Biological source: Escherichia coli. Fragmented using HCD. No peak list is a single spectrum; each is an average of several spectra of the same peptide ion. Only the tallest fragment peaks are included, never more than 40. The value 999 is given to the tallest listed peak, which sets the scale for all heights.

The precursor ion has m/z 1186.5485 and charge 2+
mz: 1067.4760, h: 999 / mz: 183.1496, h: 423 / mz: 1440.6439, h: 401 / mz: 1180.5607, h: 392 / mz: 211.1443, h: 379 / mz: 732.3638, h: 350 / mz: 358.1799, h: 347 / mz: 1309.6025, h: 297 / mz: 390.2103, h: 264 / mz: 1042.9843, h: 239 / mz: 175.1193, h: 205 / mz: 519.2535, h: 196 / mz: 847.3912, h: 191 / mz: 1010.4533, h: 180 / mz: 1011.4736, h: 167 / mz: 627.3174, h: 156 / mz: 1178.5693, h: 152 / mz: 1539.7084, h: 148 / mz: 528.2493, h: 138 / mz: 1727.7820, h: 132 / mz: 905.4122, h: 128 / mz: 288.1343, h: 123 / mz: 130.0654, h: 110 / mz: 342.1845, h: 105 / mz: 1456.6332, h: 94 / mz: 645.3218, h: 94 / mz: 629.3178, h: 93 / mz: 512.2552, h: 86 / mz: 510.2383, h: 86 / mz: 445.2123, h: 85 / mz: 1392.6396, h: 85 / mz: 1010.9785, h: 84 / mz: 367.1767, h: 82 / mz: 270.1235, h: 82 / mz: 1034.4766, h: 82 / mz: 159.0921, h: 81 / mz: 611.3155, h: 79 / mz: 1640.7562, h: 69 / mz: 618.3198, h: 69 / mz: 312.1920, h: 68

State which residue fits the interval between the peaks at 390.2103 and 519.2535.
The interval measures 129.0432 and matches glutamate (E), residue mass 129.0426.

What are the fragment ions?
m/z 1067.48: y9+
m/z 183.15: internal PI-CO
m/z 1440.64: y12+
m/z 1180.56: y10+
m/z 211.14: internal PI
m/z 358.18: internal PIM[+15.9949]
m/z 1309.60: y11+
m/z 390.21: y3+
m/z 1042.98: y18++
m/z 175.12: y1+
m/z 519.25: y4+
m/z 847.39: y7+
m/z 1010.45: y8+
m/z 1011.47: y18-CH4SO++ isotope
m/z 1539.71: y13+
m/z 1727.78: y15+
m/z 288.13: b2+
m/z 645.32: internal PIM[+15.9949]STV
m/z 445.21: internal PIM[+15.9949]S
m/z 1010.98: y18-CH4SO++
m/z 367.18: b3-H2O+
m/z 270.12: b2-H2O+
m/z 1034.48: y18-NH3++
m/z 159.09: immonium W
m/z 618.32: y5+
m/z 312.19: internal TPI

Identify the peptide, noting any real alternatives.
#1 WTPIM[+15.9949]STVMEIGYDNVESQR - almost certain, 99%

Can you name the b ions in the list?
b2.

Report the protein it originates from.
Maltoporin (lamB, P02943), residues 341 to 360.

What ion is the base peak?
The peak at m/z 1067.4760 belongs to y9+, i.e. the last 9 residues (GYDNVESQR), charge 1+.

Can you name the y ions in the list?
y1, y3, y4, y5, y7, y8, y9, y10, y11, y12, y13, y15 and y18.